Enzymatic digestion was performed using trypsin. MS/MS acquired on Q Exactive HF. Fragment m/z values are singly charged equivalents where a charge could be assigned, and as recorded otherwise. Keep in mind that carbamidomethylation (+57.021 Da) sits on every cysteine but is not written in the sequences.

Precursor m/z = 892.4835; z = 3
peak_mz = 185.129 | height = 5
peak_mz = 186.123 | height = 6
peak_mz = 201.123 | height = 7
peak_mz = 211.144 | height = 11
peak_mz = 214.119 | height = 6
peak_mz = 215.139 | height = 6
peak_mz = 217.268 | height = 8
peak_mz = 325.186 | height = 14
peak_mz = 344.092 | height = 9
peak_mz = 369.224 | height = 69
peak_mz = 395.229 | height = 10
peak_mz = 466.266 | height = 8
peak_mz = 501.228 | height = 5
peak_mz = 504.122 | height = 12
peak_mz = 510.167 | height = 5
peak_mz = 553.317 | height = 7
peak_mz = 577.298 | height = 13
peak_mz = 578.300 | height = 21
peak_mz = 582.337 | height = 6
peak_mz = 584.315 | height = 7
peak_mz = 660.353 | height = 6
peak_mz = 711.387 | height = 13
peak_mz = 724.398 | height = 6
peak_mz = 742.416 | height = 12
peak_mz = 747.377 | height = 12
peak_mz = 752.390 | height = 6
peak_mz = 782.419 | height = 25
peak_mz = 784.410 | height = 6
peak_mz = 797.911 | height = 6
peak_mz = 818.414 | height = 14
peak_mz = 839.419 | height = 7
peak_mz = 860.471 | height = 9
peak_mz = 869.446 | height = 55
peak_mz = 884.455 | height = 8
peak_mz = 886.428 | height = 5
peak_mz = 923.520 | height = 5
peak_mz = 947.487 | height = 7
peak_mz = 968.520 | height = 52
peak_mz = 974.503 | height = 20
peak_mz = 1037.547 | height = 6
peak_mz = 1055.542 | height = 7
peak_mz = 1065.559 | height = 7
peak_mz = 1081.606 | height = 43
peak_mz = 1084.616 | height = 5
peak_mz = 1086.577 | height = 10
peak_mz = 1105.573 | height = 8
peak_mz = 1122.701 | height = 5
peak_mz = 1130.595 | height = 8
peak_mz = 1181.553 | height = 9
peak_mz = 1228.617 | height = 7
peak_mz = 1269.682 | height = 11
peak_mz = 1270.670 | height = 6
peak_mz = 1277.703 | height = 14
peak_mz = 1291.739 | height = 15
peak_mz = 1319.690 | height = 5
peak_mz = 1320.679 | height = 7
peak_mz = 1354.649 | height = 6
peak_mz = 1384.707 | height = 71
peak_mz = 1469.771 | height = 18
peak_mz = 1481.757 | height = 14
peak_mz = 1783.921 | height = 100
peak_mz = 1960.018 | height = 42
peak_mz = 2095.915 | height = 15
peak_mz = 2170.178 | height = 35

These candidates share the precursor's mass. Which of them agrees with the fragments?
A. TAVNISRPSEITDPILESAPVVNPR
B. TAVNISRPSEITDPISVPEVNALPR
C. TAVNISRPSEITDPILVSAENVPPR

Choice C, TAVNISRPSEITDPILVSAENVPPR.

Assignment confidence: almost certain
Fragment matches: y3 +PPR (369.224), y5 +NV (582.337), y6 +E (711.387), y7 +A (782.419), y8 +S (869.446), y9 +V (968.520), y10 +L (1081.606), y12 +PI (1291.739), b7 (742.416), b10 +PSE (1055.542), b12 +IT (1269.682), b13 +D (1384.707), b14 +P (1481.757), b15++ +I (797.911), b7-H2O (724.398), b10-H2O (1037.547), internal VN-CO (186.123), internal IS (201.123), internal PI (211.144), internal VN (214.119), internal IT (215.139)